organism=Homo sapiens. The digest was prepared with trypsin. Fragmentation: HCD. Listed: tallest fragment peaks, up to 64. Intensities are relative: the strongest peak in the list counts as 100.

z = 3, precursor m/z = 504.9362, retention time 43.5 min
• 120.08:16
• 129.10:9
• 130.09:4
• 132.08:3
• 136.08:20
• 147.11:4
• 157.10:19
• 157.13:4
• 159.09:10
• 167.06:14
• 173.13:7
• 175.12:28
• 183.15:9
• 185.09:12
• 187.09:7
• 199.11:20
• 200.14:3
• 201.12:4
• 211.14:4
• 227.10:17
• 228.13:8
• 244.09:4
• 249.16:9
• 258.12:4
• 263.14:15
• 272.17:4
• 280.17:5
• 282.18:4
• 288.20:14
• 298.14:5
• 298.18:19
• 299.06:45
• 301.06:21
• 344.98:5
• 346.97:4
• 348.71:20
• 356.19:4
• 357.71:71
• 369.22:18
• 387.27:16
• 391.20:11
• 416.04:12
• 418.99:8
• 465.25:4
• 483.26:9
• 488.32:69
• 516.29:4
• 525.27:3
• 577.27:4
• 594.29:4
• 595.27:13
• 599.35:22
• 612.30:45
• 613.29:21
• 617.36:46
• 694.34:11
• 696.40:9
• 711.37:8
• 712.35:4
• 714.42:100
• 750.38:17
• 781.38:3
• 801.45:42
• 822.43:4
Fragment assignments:
y1 +R	175.12
y2 +L	288.20
y3 +V	387.27
y4 +T	488.32
y5 +E	617.36
y6 +P	714.42
y6++	357.71
y7 +S	801.45
b2 +SP	185.09
b3 +L	298.18
b4 +A	369.22
b5 +N	483.26
b6 +E	612.30
b7 +V	711.37
y5-H2O	599.35
y6-H2O	696.40
y6-H2O++	348.71
b3-H2O	280.17
b5-H2O	465.25
b6-H2O	594.29
b6-NH3	595.27
b7-NH3	694.34
a2	157.10
int. TV-CO	173.13
int. PL-CO	183.15
int. PE-CO	199.11
int. TV	201.12
int. PL	211.14
int. PE	227.10
int. NE	244.09
int. PLA	282.18
int. PLANE	525.27
Candidate sequences: {"SPLANEVSPETVLR picked at isotope +1": "50%", "SPLAN(deam)EVSPETVLR": "35%"}
Source protein: Interferon-inducible GTPase 5 (IRGC, Q6NXR0) | Residues: 332-345